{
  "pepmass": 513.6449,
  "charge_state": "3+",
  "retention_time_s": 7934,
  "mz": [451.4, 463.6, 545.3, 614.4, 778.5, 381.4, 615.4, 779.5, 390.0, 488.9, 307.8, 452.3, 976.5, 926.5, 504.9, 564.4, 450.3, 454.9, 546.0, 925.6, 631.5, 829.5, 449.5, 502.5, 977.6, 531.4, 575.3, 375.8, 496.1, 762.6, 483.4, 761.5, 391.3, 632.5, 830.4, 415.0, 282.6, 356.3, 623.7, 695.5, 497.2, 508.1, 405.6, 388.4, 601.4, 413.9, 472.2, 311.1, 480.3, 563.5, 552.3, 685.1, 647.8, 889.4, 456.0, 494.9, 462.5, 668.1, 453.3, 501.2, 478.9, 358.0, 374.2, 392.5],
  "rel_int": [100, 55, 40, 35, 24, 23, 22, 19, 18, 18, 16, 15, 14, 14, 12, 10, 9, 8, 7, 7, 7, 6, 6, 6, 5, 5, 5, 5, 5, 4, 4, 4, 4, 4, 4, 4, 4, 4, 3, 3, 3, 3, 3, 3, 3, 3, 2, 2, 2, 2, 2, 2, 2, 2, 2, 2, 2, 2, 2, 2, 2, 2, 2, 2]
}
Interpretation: (tmtpro)-VGLGFFYK(tmtpro)
Match confidence: 95%
Molecular formula: C64[13C]14H117N11[15N]4O16
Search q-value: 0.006
Protein match: Calmodulin-regulated spectrin-associated protein 3 (CAMSAP3, Q9P1Y5)
Position in protein: 883-890
Order taken from the database: V1-L3
Peak annotations: 451.4 -> y1, 463.6 -> b6^2+, 545.3 -> b7^2+, 614.4 -> y2, 778.5 -> b5, 390.0 -> b5^2+, 452.3 -> y1 isotope, 454.9 -> y4^2+, 925.6 -> b6, 631.5 -> b4, 483.4 -> y5^2+, 761.5 -> y3, 632.5 -> b4 isotope

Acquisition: Taxon: Homo sapiens. Recorded for this sample: strain: HEK293T; material: cell lysate, soluble fraction after heating; treatment: thermal gradient 42-62 °C (PISA); fraction: 2. For digestion, trypsin was used. Fragmentation by CID; spectra measured on Orbitrap Eclipse. Expect fragment mass errors of up to 0.5 m/z.